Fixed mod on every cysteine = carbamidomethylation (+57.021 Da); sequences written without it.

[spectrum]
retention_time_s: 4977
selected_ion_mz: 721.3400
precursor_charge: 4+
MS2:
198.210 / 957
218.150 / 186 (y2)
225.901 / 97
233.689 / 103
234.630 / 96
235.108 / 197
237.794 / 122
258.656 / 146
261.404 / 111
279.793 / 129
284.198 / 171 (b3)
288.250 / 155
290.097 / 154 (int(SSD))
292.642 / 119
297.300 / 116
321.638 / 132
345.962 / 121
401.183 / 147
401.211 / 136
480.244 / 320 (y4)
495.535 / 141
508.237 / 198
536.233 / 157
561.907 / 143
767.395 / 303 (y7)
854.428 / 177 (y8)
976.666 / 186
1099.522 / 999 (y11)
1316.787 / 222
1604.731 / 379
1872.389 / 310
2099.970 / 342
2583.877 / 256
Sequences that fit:
- GILEYTEDEVVSSDFVGSTSSSIFDAK, probability 60%
- another sequence or form, probability 40%
Observed mass: 2881.331 Da

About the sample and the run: The sample was prepared from Schistosoma mansoni. Reanalysis of shotgun proteomics data from dissected esophageal fragments of adult Schistosoma mansoni worms, aimed at characterising esophageal gland proteins (such as MEG proteins) as potential vaccine antigens. The original design compared esophageal fragments with the posterior male body as a reference proteome. Sample conditions: material: esophageal fragment of adult worm; time: adult, 45 days after mouse infection. Protease: trypsin. Mass spectrometer used: Q Exactive HF.